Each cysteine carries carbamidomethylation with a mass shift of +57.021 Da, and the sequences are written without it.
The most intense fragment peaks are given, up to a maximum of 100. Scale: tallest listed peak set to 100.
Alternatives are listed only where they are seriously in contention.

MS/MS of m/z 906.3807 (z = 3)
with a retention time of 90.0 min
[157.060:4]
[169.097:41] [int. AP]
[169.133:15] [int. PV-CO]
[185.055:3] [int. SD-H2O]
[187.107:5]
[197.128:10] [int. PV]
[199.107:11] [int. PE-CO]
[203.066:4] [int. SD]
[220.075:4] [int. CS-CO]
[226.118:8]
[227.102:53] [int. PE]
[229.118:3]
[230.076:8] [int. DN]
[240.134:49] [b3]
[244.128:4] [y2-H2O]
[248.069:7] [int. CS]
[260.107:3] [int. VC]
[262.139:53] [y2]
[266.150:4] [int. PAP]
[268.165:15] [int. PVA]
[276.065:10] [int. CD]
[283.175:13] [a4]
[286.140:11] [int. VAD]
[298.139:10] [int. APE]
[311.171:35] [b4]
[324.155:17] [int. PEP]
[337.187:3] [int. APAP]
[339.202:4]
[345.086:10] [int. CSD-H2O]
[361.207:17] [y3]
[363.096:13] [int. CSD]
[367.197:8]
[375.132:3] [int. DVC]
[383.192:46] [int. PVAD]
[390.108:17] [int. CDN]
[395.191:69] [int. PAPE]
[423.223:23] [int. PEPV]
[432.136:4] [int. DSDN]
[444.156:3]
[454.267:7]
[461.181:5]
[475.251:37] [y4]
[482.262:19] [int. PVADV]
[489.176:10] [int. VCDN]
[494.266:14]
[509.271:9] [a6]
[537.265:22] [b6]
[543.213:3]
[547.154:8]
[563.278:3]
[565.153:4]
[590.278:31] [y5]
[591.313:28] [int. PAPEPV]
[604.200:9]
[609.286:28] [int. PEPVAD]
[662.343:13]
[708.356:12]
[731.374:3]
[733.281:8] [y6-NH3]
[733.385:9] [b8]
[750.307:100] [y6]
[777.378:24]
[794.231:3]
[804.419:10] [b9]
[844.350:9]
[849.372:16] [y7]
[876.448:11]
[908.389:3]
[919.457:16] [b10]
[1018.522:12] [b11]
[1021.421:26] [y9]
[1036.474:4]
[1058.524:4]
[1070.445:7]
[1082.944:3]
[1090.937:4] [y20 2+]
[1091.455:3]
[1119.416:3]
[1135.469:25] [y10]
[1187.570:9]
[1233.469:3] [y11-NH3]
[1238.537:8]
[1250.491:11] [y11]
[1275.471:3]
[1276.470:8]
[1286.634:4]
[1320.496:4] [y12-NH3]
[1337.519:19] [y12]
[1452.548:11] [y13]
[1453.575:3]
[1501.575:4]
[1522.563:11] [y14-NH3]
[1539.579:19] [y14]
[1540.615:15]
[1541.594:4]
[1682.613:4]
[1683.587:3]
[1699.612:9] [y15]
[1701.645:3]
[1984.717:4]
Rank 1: AAPAPEPVADVCSDSDNDGVCDNVDK (confidence 98%)
Modifications: only the fixed ones; Elemental formula: C108H169N31O47S2; Theoretical neutral mass: 2716.1229 Da; Error: -1.0 ppm; Explained intensity: 80%; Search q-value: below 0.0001; Precursor neutral mass: 2716.120 Da

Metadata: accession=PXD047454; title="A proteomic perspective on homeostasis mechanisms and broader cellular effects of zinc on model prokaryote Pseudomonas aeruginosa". This sample is of Pseudomonas aeruginosa PAO1 origin. The sample: material: cells; medium: M9 minimal medium; time: 16 h (mid-log phase). Digest: trypsin. Measurements were performed with Q Exactive as the instrument.